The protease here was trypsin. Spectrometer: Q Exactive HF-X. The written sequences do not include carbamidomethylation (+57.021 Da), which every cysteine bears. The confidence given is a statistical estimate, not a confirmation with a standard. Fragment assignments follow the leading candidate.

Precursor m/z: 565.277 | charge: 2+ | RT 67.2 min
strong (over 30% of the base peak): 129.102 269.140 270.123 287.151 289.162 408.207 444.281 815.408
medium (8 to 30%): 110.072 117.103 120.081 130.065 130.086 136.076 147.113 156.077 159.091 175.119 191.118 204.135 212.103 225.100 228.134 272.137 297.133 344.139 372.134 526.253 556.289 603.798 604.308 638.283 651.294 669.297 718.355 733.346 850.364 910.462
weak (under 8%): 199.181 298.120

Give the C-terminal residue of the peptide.
It is lysine (K).

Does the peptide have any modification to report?
No, none to report.

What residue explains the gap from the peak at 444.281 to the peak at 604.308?
Taking the difference yields 160.027, in agreement with cysteine (C) with carbamidomethylation, residue mass 160.031.

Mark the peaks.
y1-H2O (129.102), y1-NH3 (130.086), y1 (147.113), W immonium (159.091), internal PN (212.103), a2 (287.151), b2-H2O (297.133), b2-NH3 (298.120), internal PNC (372.134), y7++ (408.207), y4 (444.281), y5 (604.308), internal PNCPSI (669.297), y6 (718.355), y7 (815.408)

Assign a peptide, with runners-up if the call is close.
1. QWPNCPSIK - 99%

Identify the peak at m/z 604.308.
For m/z 604.308, the assignment is y5: the last 5 residues (CPSIK), charge 1+.